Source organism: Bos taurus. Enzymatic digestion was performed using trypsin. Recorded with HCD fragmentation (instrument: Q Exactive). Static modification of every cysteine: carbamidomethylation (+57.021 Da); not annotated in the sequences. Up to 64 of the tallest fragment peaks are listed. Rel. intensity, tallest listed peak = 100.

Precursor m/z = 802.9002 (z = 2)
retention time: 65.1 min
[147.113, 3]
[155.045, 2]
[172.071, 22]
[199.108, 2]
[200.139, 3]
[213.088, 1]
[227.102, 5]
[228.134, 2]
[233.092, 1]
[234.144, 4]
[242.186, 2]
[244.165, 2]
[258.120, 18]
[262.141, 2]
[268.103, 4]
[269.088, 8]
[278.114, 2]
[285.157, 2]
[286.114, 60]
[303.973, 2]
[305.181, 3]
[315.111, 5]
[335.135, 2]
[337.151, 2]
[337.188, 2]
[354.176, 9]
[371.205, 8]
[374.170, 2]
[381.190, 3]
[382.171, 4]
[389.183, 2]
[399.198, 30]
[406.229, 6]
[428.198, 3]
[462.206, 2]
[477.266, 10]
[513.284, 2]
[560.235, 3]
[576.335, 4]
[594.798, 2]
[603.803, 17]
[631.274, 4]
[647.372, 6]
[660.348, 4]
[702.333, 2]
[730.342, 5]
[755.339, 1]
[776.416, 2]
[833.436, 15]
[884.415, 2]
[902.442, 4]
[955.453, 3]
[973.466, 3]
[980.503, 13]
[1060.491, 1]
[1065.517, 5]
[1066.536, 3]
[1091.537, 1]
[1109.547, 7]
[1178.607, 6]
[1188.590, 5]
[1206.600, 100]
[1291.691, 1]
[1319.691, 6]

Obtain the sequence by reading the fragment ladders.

With a charge of 2+, the precursor at m/z 802.9002 amounts to 1603.786 Da as a neutral molecule.

y ladder from the C-terminus, baseline water + proton = 19.018:
y1 147.113: +128.095 = K
y2 234.144: +87.031 = S
y3 305.181: +71.037 = A
y4 406.229: +101.048 = T
y5 477.266: +71.037 = A
y6 576.335: +99.069 = V
y7 647.372: +71.037 = A
y8 776.416: +129.044 = E
y9 833.436: +57.020 = G
y10 980.503: +147.067 = F
y11 1109.547: +129.044 = E
y12 1206.600: +97.053 = P
y13 1319.691: +113.091 = L/I
Last y ion to MH+: 285.10 = a stretch of undetermined residues

b ladder, read from the N-terminal end, beginning with a proton (1.007):
b2 172.071: +171.064 = maybe G + N; order not shown
b3 286.114: +114.043 = N
b4 399.198: +113.084 = L/I

Reading, N- to C-terminus: (171.064 Da)NLPEFGEAVATASK (unresolved stretches are given as masses). L is written for L/I.

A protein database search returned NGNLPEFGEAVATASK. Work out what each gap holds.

NG weighs 171.064, for the gap of 171.064.
Peptide mass: 1603.784 Da (calculated).

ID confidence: 99%
Identified fragments: 147.113 (y1+), 155.045 (b2-NH3+), 172.071 (b2+), 199.108 (int PE-CO), 200.139 (int NL-CO), 227.102 (int PE), 228.134 (int NL), 234.144 (y2+), 258.120 (a3+), 268.103 (b3-H2O+), 269.088 (b3-NH3+), 285.157 (int GNL), 286.114 (b3+), 305.181 (y3+), 371.205 (a4+), 374.170 (int PEF), 381.190 (b4-H2O+), 382.171 (b4-NH3+), 399.198 (b4+), 406.229 (y4+), 477.266 (y5+), 560.235 (int PEFGE), 576.335 (y6+), 594.798 (y12-H2O++), 603.803 (y12++), 631.274 (int PEFGEA), 647.372 (y7+), 660.348 (y13++), 755.339 (b7-NH3+), 776.416 (y8+), 833.436 (y9+), 980.503 (y10+), 1091.537 (y11-H2O+), 1109.547 (y11+), 1188.590 (y12-H2O+), 1206.600 (y12+), 1319.691 (y13+)